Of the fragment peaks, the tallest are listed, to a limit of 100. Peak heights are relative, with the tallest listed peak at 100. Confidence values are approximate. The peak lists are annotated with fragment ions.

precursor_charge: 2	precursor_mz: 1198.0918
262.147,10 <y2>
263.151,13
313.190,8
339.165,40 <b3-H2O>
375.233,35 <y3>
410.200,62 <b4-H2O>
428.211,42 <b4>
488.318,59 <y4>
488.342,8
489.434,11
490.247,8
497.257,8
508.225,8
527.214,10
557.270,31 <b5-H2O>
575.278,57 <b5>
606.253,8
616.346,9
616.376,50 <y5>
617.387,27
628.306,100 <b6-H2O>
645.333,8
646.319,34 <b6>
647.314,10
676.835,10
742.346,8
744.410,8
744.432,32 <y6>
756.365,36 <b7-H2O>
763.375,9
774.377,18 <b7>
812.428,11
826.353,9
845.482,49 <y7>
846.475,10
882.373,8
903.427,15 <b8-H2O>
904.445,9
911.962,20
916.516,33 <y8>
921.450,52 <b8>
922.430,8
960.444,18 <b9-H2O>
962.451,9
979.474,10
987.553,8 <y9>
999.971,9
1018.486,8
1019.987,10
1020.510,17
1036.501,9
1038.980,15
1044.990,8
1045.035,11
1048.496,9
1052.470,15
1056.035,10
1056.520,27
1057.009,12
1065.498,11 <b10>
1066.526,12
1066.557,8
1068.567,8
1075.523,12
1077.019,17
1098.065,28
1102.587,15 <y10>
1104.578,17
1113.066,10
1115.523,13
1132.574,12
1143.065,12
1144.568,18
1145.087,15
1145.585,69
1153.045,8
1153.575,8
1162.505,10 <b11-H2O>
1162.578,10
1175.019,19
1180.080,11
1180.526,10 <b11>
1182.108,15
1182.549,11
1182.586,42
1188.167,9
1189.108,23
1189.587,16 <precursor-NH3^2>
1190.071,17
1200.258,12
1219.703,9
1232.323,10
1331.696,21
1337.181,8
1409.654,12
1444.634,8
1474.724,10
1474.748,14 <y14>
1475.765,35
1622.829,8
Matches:
* [Carbamidomethyl]-EVAAFAQFGSDLDAATQQLLSR (75%)
Measured neutral mass: 2394.169 Da

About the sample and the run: The sample under study is from Homo sapiens. Proteolysis: trypsin.